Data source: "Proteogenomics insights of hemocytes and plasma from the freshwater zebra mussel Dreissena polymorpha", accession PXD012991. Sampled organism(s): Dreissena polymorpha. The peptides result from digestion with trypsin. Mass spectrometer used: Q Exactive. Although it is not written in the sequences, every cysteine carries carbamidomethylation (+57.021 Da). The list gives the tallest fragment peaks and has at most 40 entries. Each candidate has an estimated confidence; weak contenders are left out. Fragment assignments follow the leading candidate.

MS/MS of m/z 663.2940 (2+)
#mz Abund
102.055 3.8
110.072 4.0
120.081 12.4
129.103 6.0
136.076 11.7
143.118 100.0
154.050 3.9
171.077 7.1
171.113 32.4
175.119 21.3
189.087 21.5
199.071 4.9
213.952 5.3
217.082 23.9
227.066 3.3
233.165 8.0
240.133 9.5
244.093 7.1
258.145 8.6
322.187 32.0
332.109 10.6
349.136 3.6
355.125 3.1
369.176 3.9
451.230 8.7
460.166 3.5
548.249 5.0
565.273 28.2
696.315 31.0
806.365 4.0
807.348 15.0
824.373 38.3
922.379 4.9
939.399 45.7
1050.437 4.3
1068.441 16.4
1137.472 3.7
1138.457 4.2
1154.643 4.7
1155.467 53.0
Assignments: 175.119 (y1 +R), 322.187 (y2 +F), 451.230 (y3 +E), 565.273 (y4 +N), 696.315 (y5 +M), 824.373 (y6 +Q), 939.399 (y7 +D), 1068.441 (y8 +E), 1155.467 (y9 +S), 171.113 (b2 +GI), 258.145 (b3 +S), 548.249 (y4-NH3), 806.365 (y6-H2O), 807.348 (y6-NH3), 922.379 (y7-NH3), 1050.437 (y8-H2O), 1137.472 (y9-H2O), 1138.457 (y9-NH3), 240.133 (b3-H2O), 369.176 (b4-H2O), 143.118 (a2), 189.087 (internal SE-CO), 199.071 (internal SE-H2O), 217.082 (internal SE), 244.093 (internal DQ), 332.109 (internal SED), 460.166 (internal SEDQ), 102.055 (imm(E)), 120.081 (imm(F))
Suggested sequence: GISEDQMNEFR
Reliability: near certain, 99%
Alternatives: nothing close
Explained intensity: 90%
Backbone bonds with an ion: 9 of 10
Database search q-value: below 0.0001
Source protein: F-actin cross-linking protein (DPMN_090261, A0A9D4KXE1)
Residues: 740-750
Species: Dreissena polymorpha
Observed mass: 1324.573 Da
Residues the ladder does not order: G1-I2